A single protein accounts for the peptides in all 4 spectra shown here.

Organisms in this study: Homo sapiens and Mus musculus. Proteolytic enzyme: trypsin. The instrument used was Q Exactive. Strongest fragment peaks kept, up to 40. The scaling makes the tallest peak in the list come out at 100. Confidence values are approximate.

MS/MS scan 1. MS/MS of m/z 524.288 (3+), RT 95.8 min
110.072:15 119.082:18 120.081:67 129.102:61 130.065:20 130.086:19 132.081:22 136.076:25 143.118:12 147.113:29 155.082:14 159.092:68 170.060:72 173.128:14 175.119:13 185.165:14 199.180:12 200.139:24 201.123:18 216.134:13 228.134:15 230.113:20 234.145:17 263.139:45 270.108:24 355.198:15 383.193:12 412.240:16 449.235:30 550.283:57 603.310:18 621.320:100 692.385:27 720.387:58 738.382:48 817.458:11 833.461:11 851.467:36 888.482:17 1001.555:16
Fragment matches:
- Imm-F, 120.081
- y1-H2O+, 129.102
- y1-NH3+, 130.086
- y1+, 147.113
- a2+, 173.128
- b2+, 201.123
- y2-H2O+, 216.134
- y2+, 234.145
- y4+, 449.235
- y5+, 550.283
- y6-H2O+, 603.310
- y6+, 621.320
- y7+, 720.387
- b6+, 738.382
- b7+, 851.467
Assignment: ISKFDFLVATSQSK
Posterior probability: 99%

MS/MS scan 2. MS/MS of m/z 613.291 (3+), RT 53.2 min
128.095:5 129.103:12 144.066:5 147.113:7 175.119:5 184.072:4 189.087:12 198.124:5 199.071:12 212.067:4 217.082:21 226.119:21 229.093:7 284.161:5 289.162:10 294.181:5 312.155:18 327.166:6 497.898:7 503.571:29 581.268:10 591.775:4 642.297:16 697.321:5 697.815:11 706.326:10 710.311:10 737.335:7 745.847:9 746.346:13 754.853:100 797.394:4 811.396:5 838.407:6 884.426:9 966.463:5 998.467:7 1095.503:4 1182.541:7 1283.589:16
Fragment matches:
- y1+, 175.119
- a2+, 189.087
- int PQ-CO, 198.124
- b2-H2O+, 199.071
- b2+, 217.082
- int PQ, 226.119
- y2+, 289.162
- b3-H2O+, 312.155
- int PQT, 327.166
- y12+++, 503.571
- y4+, 581.268
- y9++, 591.775
- y10++, 642.297
- y11-H2O++, 697.321
- y11-NH3++, 697.815
- y11++, 706.326
- y5+, 710.311
- y12-H2O++, 745.847
- y12-NH3++, 746.346
- y12++, 754.853
- y13++, 811.396
- y6+, 838.407
- y7+, 966.463
- y8+, 1095.503
- y9+, 1182.541
- y10+, 1283.589
Assignment: DTIPQTSEQKEYENR
Posterior probability: 99%

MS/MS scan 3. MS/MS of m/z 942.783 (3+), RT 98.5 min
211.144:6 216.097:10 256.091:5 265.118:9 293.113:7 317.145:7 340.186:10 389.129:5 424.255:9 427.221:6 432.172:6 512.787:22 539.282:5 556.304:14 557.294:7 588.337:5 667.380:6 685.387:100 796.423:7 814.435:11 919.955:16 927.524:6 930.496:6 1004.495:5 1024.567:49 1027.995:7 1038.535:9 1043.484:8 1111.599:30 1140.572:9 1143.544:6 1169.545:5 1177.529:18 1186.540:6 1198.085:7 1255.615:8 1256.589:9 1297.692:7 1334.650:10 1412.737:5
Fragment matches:
- int PL, 211.144
- b3+, 216.097
- b4+, 317.145
- int PLE, 340.186
- int GTDD, 389.129
- int PPTK, 424.255
- int SPLE, 427.221
- b5+, 432.172
- y9++, 512.787
- int PPTKD, 539.282
- y10++, 556.304
- y5+, 588.337
- y6-H2O+, 667.380
- y6+, 685.387
- y7-H2O+, 796.423
- y7+, 814.435
- y8+, 927.524
- y17++, 930.496
- y9+, 1024.567
- y19++, 1038.535
- y10+, 1111.599
- y21++, 1140.572
- y22++, 1198.085
- y23++, 1255.615
- y12+, 1297.692
- y25++, 1334.650
- y13+, 1412.737
Assignment: SAGTDDGFTDFKTADSVSPLEPPTKDK
Posterior probability: 99%

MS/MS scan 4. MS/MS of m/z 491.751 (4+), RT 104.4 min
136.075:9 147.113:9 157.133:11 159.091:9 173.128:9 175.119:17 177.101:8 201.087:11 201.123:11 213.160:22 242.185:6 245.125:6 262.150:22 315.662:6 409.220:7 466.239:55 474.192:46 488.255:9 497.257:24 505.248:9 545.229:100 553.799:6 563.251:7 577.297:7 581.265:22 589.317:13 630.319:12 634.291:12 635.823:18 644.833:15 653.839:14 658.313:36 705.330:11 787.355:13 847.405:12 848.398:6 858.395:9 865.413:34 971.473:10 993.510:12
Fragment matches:
- y1+, 175.119
- int EA, 201.087
- int IK, 242.185
- y2-NH3+, 245.125
- y2+, 262.150
- y3+, 409.220
- y4+, 466.239
- b4+, 474.192
- y9-H2O++, 488.255
- y9++, 497.257
- b5+, 545.229
- y10++, 553.799
- y5-H2O+, 563.251
- y5+, 581.265
- y11++, 589.317
- a6+, 630.319
- b12++, 635.823
- y12-H2O++, 644.833
- y12++, 653.839
- b6+, 658.313
- b7+, 787.355
- y8-H2O+, 847.405
- b8+, 858.395
- y8+, 865.413
- b9+, 971.473
- y9+, 993.510
Assignment: SRDDALEAIKGNLDGFSR
Posterior probability: 99%

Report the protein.
Synergin gamma (SYNRG, Q9UMZ2, Homo sapiens).

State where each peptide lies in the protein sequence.
SRDDALEAIKGNLDGFSR (164-181), SAGTDDGFTDFKTADSVSPLEPPTKDK (563-589), DTIPQTSEQKEYENR (969-983), ISKFDFLVATSQSK (1034-1047).

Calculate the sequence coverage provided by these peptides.
74 of 1314 residues covered (6%).